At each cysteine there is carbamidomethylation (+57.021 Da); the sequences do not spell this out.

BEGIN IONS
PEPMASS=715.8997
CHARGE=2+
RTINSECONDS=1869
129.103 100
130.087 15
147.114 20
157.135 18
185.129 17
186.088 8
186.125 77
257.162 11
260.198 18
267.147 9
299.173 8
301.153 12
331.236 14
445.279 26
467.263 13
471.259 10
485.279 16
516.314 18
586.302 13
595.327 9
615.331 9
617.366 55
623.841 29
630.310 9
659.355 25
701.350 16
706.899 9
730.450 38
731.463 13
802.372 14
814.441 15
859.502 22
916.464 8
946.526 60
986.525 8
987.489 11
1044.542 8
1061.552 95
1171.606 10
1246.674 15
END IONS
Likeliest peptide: LAGKDSEITANALK
Posterior probability: 0.99
Error: +5.0 ppm
Bonds covered: 13 of 13
Source protein: Calpain-8 (CAPN8, A6NHC0)
Neutral mass: 1429.785 Da
Assigned peaks: y1+ (147.11) | y2+ (260.20) | y3+ (331.24) | y4+ (445.28) | y5+ (516.31) | y6+ (617.37) | y7+ (730.45) | y8+ (859.50) | y9+ (946.53) | y10+ (1061.55) | y11++ (595.33) | y12+ (1246.67) | y12++ (623.84) | y13++ (659.36) | b2+ (185.13) | b5+ (485.28) | b7+ (701.35) | b8+ (814.44) | b10+ (986.53) | b12+ (1171.61) | b12++ (586.30) | y1-H2O+ (129.10) | y1-NH3+ (130.09) | y10-NH3+ (1044.54) | y12-NH3++ (615.33) | b5-H2O+ (467.26) | a2+ (157.14) | prec-H2O++ (706.90) | int(AN) (186.09) | int(GK) (186.13) | int(AGK) (257.16) | int(NAL) (299.17) | int(GKD) (301.15)

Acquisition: The sample originates from Homo sapiens. Proteolytic enzyme: trypsin. MS/MS fragmentation: HCD.